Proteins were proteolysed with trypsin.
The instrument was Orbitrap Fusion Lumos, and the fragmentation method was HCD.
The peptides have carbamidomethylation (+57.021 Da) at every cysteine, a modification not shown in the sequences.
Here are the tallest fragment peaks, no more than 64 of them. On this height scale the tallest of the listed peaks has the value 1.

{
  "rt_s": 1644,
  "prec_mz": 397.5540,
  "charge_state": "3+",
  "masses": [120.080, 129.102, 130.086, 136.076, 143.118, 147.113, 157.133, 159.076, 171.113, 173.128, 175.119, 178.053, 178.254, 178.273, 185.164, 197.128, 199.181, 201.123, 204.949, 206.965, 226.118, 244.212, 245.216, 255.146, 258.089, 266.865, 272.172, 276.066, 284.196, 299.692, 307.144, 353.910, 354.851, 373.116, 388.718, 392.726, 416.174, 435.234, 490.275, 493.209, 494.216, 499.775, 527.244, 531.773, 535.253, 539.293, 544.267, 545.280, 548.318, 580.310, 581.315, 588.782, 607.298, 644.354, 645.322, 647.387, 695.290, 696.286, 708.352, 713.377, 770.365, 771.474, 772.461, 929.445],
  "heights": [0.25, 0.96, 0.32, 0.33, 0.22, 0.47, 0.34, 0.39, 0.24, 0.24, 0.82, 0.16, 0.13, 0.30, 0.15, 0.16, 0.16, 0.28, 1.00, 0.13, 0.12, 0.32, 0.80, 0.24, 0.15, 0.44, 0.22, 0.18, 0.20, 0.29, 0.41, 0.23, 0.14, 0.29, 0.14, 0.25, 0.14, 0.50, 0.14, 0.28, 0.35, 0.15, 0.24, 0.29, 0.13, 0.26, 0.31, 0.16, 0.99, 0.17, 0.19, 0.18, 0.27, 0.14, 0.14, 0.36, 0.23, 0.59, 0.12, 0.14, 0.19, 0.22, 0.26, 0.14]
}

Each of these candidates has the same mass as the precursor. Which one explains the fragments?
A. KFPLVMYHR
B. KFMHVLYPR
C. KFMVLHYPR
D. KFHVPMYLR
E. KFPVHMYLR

It's B: KFMHVLYPR. The b and y ion matches total 2 for A, 8 for B, 5 for C, 2 for D and 2 for E.

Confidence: firm
Labelled peaks: 120.080 = immonium F, 136.076 = immonium Y, 175.119 = y1, 255.146 = y2-NH3, 272.172 = y2, 392.726 = y6++, 416.174 = internal-FMH, 435.234 = y3, 527.244 = b4-NH3, 531.773 = y8++, 544.267 = b4, 548.318 = y4, 647.387 = y5